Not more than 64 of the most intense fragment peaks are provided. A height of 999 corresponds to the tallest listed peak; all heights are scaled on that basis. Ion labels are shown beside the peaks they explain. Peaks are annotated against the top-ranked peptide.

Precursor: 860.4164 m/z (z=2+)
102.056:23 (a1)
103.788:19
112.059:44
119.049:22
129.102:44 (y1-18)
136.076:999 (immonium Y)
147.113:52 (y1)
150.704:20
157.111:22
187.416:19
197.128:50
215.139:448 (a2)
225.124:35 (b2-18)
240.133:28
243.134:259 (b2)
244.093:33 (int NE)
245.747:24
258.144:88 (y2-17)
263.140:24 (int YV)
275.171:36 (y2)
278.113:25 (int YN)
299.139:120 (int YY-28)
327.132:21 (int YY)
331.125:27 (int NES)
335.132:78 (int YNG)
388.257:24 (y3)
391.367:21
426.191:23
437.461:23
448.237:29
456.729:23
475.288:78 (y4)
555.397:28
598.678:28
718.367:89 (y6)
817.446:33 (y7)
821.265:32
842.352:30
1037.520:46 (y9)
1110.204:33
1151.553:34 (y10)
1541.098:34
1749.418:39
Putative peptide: ELYYNGYVNESLQK [99%]
Modified residues: none | Molecular formula: C78H114N18O26 | Error: +1.8 ppm | Intensity explained: 82% | Bonds covered: 9 of 13 | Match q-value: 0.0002

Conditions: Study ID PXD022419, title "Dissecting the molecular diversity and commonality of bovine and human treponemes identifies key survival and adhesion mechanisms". Sample conditions: organism: Treponema pedis; material: cell pellet. The proteins underwent trypsin digestion. MS/MS acquired on Q Exactive.